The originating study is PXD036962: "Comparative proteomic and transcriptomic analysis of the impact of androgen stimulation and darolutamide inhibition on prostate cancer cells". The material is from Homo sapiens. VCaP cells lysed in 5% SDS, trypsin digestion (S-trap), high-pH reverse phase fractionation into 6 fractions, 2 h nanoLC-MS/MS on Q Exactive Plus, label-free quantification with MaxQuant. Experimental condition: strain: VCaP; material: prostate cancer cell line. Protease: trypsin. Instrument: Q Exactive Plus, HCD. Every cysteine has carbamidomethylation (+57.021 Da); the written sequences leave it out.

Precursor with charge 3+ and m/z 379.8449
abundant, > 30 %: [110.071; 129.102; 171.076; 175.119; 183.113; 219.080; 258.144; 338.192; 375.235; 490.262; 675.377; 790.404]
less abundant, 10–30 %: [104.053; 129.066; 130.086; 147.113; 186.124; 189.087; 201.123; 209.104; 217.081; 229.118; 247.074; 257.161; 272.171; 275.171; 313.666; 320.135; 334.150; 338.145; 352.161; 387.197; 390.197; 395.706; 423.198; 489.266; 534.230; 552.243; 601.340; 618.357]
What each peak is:
  175.119 y1
  375.235 y3
  490.262 y4
  618.357 y5
  675.377 y6
  338.192 y6++
  790.404 y7
  395.706 y7++
  217.081 b2
  387.197 y7-NH3++
  189.087 a2
  104.053 imm. M
Top hit: TDMDGKDSIR - almost certain
Modified residues: none
Calculated mass: 1136.5132 Da
Explained intensity: 36%
Bonds covered: 7 of 9
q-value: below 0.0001
Protein match: Carbonyl reductase [NADPH] 3 (CBR3, O75828)
Organism: Homo sapiens
Observed mass: 1136.513 Da
Order taken from the database: T1-D2, S8-I9